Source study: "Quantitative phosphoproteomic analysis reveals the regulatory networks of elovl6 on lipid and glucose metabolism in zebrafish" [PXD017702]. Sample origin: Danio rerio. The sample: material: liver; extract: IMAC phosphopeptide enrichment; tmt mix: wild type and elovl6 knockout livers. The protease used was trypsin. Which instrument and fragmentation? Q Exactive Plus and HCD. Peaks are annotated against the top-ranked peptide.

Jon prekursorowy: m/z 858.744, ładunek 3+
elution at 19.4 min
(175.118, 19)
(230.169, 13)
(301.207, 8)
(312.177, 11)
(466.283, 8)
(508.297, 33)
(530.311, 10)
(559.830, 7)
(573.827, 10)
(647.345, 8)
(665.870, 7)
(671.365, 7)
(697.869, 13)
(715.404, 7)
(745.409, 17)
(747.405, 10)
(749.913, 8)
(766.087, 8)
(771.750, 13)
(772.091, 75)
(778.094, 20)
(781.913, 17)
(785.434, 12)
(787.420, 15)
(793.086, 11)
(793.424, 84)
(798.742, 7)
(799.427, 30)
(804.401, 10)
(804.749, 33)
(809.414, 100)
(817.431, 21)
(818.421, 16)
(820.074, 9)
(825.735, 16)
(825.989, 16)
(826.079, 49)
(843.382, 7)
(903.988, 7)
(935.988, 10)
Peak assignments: 826.079 is prec-H3PO4 3+, 508.297 is y4, 817.431 is b11-H3PO4 2+, 175.118 is y1, 781.913 is b10-H3PO4 2+, 745.409 is y7-H3PO4, 697.869 is b8 2+, 230.169 is whole tag, 312.177 is y2, 573.827 is b6 2+, 530.311 is b5 2+, 747.405 is b9 2+, 466.283 is b4 2+, 647.345 is b7 2+, 843.382 is y7
Top hit: (tmt)-K(tmt)QSEQSM(ox)TVS(ph)APAS(ph)PVHR (very strong)
Elemental formula: C96[13C]8H176N28[15N]2O39P2S; Taxon: Danio rerio; Observed mass: 2573.210 Da